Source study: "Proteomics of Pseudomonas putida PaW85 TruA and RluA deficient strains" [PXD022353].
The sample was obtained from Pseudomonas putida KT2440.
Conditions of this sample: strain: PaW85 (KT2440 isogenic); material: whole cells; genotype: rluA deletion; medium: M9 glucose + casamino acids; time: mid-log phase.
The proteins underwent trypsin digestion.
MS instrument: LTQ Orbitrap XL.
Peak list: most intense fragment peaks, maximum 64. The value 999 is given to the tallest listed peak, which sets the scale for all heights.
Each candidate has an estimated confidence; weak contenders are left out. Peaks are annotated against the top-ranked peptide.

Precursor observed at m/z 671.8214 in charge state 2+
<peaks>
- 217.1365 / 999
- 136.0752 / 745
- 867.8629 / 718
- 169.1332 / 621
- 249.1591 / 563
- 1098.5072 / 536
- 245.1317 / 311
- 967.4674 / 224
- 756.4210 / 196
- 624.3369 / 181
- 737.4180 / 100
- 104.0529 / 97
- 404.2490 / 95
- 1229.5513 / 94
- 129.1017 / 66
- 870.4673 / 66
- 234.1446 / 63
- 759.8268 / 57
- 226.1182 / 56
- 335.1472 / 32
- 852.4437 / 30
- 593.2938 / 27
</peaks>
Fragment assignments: y2 +SK = 234.1446, y4 +GI = 404.2490, y6 +GY = 624.3369, y7 +L = 737.4180, y8 +D = 852.4437, y9 +D = 967.4674, y10 +M = 1098.5072, y11 +M = 1229.5513, b2 +IM = 245.1317, y1-H2O = 129.1017, a2 = 217.1365, Imm-M = 104.0529, Imm-Y = 136.0752
Top candidate: IMMDDLGYGISK (0.70); else LMMDDLGYGISK (0.30)
Observed mass: 1341.628 Da